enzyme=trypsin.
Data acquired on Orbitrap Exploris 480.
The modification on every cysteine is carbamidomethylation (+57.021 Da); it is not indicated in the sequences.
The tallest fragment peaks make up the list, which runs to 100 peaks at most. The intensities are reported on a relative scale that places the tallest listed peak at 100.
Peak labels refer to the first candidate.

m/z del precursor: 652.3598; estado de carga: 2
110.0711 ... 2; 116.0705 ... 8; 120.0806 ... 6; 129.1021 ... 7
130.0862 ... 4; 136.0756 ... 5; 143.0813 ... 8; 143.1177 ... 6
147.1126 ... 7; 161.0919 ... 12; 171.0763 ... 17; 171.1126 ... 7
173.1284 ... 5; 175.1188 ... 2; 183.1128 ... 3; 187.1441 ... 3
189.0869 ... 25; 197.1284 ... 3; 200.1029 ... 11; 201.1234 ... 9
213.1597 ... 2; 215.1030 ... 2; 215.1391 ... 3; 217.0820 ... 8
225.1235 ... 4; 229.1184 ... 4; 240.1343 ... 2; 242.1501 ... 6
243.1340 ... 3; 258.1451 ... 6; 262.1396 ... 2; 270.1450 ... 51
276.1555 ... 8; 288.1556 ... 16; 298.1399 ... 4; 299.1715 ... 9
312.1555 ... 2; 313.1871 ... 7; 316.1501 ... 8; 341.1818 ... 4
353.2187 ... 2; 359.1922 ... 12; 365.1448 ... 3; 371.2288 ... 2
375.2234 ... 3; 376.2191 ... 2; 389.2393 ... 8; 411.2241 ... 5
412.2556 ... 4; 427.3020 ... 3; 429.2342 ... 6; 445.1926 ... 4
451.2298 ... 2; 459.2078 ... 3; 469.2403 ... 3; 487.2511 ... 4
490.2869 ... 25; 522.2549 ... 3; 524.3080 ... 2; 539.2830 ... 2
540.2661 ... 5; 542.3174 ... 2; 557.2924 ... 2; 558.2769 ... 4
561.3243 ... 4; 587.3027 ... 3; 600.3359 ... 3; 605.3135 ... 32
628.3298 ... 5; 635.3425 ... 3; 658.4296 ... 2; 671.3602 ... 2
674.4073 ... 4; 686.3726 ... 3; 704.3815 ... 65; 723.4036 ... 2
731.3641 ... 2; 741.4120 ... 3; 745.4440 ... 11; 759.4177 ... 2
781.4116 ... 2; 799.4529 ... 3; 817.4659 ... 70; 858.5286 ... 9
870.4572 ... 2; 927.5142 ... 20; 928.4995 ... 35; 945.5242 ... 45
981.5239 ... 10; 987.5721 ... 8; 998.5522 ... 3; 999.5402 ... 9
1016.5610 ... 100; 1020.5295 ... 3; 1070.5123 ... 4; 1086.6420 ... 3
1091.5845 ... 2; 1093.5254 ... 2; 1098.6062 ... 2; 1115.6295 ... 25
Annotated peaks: {"129.1021": "y(1)-H2O", "130.0862": "y(1)-NH3", "143.1177": "int. VA-CO", "147.1126": "y(1)", "161.0919": "a(2)", "171.0763": "b(2)-H2O", "171.1126": "int. VA", "173.1284": "int. TV-CO", "183.1128": "int. TV-H2O", "187.1441": "int. TL-CO", "189.0869": "b(2)", "197.1284": "int. TL-H2O", "200.1029": "int. AQ", "201.1234": "int. TV", "213.1597": "int. IV", "215.1030": "int. VD", "215.1391": "int. TL", "225.1235": "int. LE-H2O", "242.1501": "int. QI", "243.1340": "int. LE", "258.1451": "y(2)-H2O", "270.1450": "b(3)-H2O", "276.1555": "y(2)", "288.1556": "b(3)", "299.1715": "int. VAQ", "313.1871": "int. AQI", "341.1818": "b(4)-H2O", "359.1922": "b(4)", "371.2288": "y(3)-H2O", "389.2393": "y(3)", "412.2556": "int. VAQI", "429.2342": "int. IVDT", "459.2078": "int. DTLE", "469.2403": "b(5)-H2O", "487.2511": "b(5)", "490.2869": "y(4)", "587.3027": "y(5)-H2O", "600.3359": "b(6)", "605.3135": "y(5)", "686.3726": "y(6)-H2O", "704.3815": "y(6)", "799.4529": "y(7)-H2O", "817.4659": "y(7)", "927.5142": "y(8)-H2O", "928.4995": "y(8)-NH3", "945.5242": "y(8)", "998.5522": "y(9)-H2O", "999.5402": "y(9)-NH3", "1016.5610": "y(9)", "1098.6062": "y(10)-NH3", "1115.6295": "y(10)"}
Call: STVAQIVDTLEK (prob. 0.99)
Mods: none
Error: +1.5 ppm
Matched intensity: 79%
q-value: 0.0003
Order taken from the database: S1-T2
Probable co-eluting peptide: TDVEIAISVIDK, charge 2, m/z 651.86; its peaks: b(2) 217.0820, y(2) 262.1396, b(3) 316.1501, y(3) 375.2234, b(4) 445.1926, b(5) 558.2769, y(5) 561.3243, y(6) 674.4073, y(7) 745.4440, y(8) 858.5286, y(9) 987.5721, y(10) 1086.6420